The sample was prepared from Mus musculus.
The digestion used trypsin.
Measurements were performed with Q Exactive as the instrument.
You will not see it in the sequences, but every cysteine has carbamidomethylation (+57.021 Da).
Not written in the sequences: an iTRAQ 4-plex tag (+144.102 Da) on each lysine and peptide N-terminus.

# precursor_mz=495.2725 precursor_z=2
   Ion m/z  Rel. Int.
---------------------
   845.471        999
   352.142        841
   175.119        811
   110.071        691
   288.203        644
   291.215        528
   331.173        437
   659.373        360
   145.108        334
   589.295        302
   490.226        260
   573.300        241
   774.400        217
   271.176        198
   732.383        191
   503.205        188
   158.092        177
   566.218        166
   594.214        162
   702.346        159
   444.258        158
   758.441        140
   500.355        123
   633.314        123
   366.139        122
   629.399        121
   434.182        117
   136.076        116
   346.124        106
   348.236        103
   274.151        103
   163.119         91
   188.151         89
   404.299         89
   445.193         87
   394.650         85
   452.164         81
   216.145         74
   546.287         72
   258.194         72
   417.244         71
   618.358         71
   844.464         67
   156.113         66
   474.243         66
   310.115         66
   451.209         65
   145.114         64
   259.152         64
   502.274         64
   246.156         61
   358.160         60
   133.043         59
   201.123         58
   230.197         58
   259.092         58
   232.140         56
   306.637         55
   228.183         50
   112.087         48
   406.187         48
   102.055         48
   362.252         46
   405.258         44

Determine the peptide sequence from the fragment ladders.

Precursor (2+) at m/z 495.2725: neutral mass 988.530 Da.

In the y series, reading runs from the C-terminus and begins at water plus a proton (19.018):
y1 175.119: +156.101 = R
y2 288.203: +113.084 = L/I
y3 417.244: +129.041 = E
y4 546.287: +129.043 = E
y5 659.373: +113.086 = L/I
y6 774.400: +115.027 = D
Delta mass, final y ion to intact peptide (MH+): 215.14 = A with the terminal +144.10

The b-ion series, read from the N-terminus, with a start of 1.007 (one proton):
b1 216.145: +215.138 = A with the terminal +144.10
b2 331.173: +115.028 = D
b3 444.258: +113.085 = L/I
b4 573.300: +129.042 = E
b5 702.346: +129.046 = E
Step from the last b ion to MH+ less water: 269.18 = tentatively L/I + R, order unknown

Matched to ADIEEIR, 988.531 Da calc. The mass differences alone cannot distinguish L from I.

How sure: 0.99
Fragment annotation:
102.055: imm(E)
112.087: imm(R-NH3)
145.108: tag ion
158.092: y1-NH3
175.119: y1
188.151: a1
216.145: b1
271.176: y2-NH3
288.203: y2
331.173: b2
358.160: int. DIE
417.244: y3
444.258: b3
546.287: y4
573.300: b4
659.373: y5
702.346: b5
774.400: y6